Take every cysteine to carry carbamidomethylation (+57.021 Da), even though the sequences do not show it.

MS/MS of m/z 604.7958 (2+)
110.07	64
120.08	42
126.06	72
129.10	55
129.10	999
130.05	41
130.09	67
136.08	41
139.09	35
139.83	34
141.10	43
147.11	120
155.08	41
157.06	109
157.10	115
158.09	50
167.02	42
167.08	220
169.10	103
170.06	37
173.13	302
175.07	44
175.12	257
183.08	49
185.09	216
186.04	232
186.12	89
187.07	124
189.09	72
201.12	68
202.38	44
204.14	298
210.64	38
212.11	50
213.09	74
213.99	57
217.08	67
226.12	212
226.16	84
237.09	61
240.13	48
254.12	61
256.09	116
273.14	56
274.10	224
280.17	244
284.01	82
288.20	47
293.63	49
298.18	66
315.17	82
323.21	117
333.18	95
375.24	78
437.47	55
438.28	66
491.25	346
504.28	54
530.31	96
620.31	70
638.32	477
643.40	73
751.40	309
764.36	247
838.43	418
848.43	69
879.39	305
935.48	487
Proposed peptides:
1. AN[Deamidated]SPSLFGTEGK | very strong
Mods: deamidation on N2
Molecular formula: C52H81N13O20
Share of listed intensity explained: 51%
Protein: SH3 domain-containing kinase-binding protein 1 (SH3KBP1, Q96B97)
Location: 585-596
Measured neutral mass: 1207.577 Da
Peak annotations: y1 147.11; y2 204.14; y3 333.18; y5 491.25; y6 638.32; y7 751.40; y8 838.43; y9 935.48; b2 187.07; b3 274.10; y1-H2O 129.10; y1-NH3 130.09; y2-H2O 186.12; y3-H2O 315.17; y6-H2O 620.31; b3-H2O 256.09; internal PSL-H2O 280.17; internal PSL 298.18; Imm-F 120.08

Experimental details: The sample was taken from Homo sapiens. Cleavage enzyme: trypsin. The technique used to fragment the peptides was HCD.